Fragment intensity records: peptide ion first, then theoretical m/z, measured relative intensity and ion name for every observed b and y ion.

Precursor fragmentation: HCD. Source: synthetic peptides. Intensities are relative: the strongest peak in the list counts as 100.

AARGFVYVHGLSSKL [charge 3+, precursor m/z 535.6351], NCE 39
132.102 55 y1
143.081 5 b2
260.197 19 y2
299.183 14 b3
301.674 1 b6^2
347.229 7 y3
356.204 3 b4
371.216 11 y7^2
383.206 6 b7^2
432.740 4 b8^2
434.261 11 y4
501.269 53 b9^2
502.282 4 y9^2
503.272 19 b5
529.780 100 b10^2
547.345 3 y5
586.322 16 b11^2
602.341 66 b6
604.366 14 y6
629.838 10 b12^2
673.354 1 b13^2
737.402 39 b14^2
741.425 12 y7
765.404 86 b7
864.473 100 b8
1001.532 6 b9
1058.553 2 b10

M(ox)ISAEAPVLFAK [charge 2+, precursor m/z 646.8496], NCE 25
147.113 2 y1
218.150 7 y2
261.127 47 b2
348.159 19 b3
365.218 8 y3
419.196 4 b4
478.302 5 y4
548.238 7 b5
619.276 5 b6
674.424 23 y6
745.461 21 y7
874.503 22 y8
928.481 2 b9
945.540 28 y9
1032.572 100 y10
1075.549 2 b10
1145.656 4 y11

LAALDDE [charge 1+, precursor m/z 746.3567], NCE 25
148.060 22 y1
185.128 19 b2
256.166 100 b3
263.087 14 y2
369.250 78 b4
378.114 20 y3
484.277 89 b5
491.198 63 y4
562.235 93 y5
599.304 67 b6
633.273 11 y6

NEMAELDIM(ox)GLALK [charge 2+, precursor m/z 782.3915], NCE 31
147.113 28 y1
244.093 100 b2
260.197 13 y2
331.234 18 y3
375.133 58 b3
444.318 2 y4
446.170 19 b4
501.340 23 y5
575.213 14 b5
648.375 15 y6
688.297 3 b6
761.459 15 y7
876.486 46 y8
989.570 50 y9
1118.613 45 y10
1189.650 55 y11
1320.690 29 y12

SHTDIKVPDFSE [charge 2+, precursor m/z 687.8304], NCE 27
148.060 8 y1
225.098 100 b2
235.092 18 y2
326.146 17 b3
382.161 7 y3
441.173 15 b4
497.254 4 b9^2
554.257 16 b5
570.788 19 b10^2
594.241 67 y5
614.304 20 b11^2
644.314 15 y11^2
682.352 11 b6
693.309 13 y6
781.420 41 b7
821.404 13 y7
878.473 2 b8
934.488 16 y8
993.500 7 b9
1049.515 20 y9
1140.568 11 b10
1150.563 54 y10
1227.600 3 b11

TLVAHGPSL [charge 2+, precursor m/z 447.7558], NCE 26
110.071 2 imm(H)
132.102 5 y1
215.139 38 b2
219.134 2 y2
314.207 3 b3
316.187 2 y3
340.690 4 y7^2
373.208 6 y4
397.232 3 y8^2
510.267 14 y5
522.303 1 b5
579.325 3 b6
581.304 20 y6
680.373 100 y7
763.410 6 b8
793.457 7 y8

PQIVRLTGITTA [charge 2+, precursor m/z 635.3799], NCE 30
191.103 78 y2
226.119 82 b2
292.150 33 y3
339.203 20 b3
404.756 8 b7^2
433.266 34 b8^2
438.271 4 b4
462.256 3 y5
489.808 38 b9^2
540.332 57 b10^2
563.304 3 y6
590.856 12 b11^2
594.372 10 b5
707.456 9 b6
808.504 18 b7
832.489 11 y8
865.525 36 b8
931.557 28 y9
978.609 100 b9
1044.641 56 y10
1079.657 44 b10
1172.700 14 y11

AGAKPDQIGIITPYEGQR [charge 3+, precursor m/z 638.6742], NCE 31
129.066 2 b2
175.119 7 y1
200.103 2 b3
303.178 4 y2
326.656 1 y5^2
328.198 2 b4
334.672 5 b7^2
360.199 11 y3
375.182 31 y6^2
391.214 3 b8^2
419.725 15 b9^2
425.706 10 y7^2
476.267 5 b10^2
489.242 11 y4
540.278 5 b6
583.332 7 b12^2
652.305 14 y5
668.336 23 b7
749.358 100 y6
781.420 10 b8
838.442 57 b9
850.405 52 y7
951.526 42 b10
963.489 28 y8
1064.610 5 b11
1076.573 4 y9
1133.595 9 y10
1165.658 3 b12

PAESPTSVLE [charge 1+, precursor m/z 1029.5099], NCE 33
169.097 50 b2
261.145 18 y2
298.140 74 b3
385.172 100 b4
482.225 22 b5
583.272 36 b6
645.345 65 y6
670.304 44 b7
732.377 9 y7
769.373 38 b8
882.457 25 b9

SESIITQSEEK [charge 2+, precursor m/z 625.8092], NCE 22
147.113 6 y1
217.082 92 b2
276.155 7 y2
304.114 46 b3
405.198 5 y3
417.198 46 b4
417.714 5 y7^2
474.256 2 y8^2
492.230 21 y4
517.772 22 y9^2
530.282 28 b5
582.293 2 y10^2
620.289 23 y5
631.330 6 b6
721.336 98 y6
759.388 3 b7
834.420 100 y7
846.420 2 b8
947.504 18 y8
1034.536 63 y9
1104.505 2 b10

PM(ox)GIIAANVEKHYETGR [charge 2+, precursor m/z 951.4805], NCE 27
245.095 32 b2
302.117 29 b3
333.188 22 y3
415.201 91 b4
528.285 53 b5
599.322 31 b6
625.294 35 y5
762.353 65 y6
784.402 24 b8
829.436 56 y15^2
890.448 44 y7
902.954 22 y16^2
1019.490 49 y8
1140.608 23 b11
1232.602 43 y10
1303.639 99 y11
1374.676 100 y12
1487.760 97 y13
1657.866 24 y15

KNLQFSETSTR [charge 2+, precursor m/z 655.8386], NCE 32
175.119 11 y1
243.145 17 b2
276.167 4 y2
356.229 15 b3
363.199 8 y3
464.246 21 y4
484.288 4 b4
593.289 11 y5
631.356 6 b5
680.321 60 y6
827.389 100 y7
847.431 4 b7
955.448 70 y8
1068.532 75 y9
1182.575 75 y10